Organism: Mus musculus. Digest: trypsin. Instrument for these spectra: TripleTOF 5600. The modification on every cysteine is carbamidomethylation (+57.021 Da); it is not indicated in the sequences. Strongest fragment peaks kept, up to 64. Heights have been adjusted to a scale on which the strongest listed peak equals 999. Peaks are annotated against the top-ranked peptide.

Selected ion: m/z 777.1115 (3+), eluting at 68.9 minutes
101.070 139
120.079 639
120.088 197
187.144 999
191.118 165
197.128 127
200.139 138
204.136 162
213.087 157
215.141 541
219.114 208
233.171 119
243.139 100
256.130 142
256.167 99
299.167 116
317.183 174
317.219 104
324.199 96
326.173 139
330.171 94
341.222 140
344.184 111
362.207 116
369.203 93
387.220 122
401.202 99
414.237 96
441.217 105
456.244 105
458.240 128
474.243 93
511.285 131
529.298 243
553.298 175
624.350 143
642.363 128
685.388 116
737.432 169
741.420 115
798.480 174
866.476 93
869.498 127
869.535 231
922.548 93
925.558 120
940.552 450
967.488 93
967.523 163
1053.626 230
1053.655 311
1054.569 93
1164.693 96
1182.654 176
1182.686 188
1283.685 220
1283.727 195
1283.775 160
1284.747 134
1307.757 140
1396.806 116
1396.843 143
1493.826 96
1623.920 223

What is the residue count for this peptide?
Residue count: 22.

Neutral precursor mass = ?
By the relation M = (m/z − 1.00728) × 3, M is 2328.313 Da.

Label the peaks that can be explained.
204.14,y2
317.22,y3
529.30,y5
685.39,y6
798.48,y7
869.54,y8
940.55,y9
1053.66,y10
1182.69,y11
1283.73,y12
642.36,y12^2
1396.81,y13
1623.92,y15
215.14,b2
362.21,b3
414.24,y4-H2O
511.29,y5-H2O
922.55,y9-H2O
1164.69,y11-H2O
1493.83,y14-NH3
197.13,b2-H2O
187.14,a2
191.12,internal FA-CO
213.09,internal PD
219.11,internal FA
256.17,internal LAA
326.17,internal PDL
387.22,internal SSVL
120.08,imm. F

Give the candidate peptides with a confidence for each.
TLFASSVLNLTELAALRPDLGK, probability 0.99

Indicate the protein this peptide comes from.
tRNA-queuosine alpha-mannosyltransferase (Gtdc1, Q8BW56), residues 61 to 82.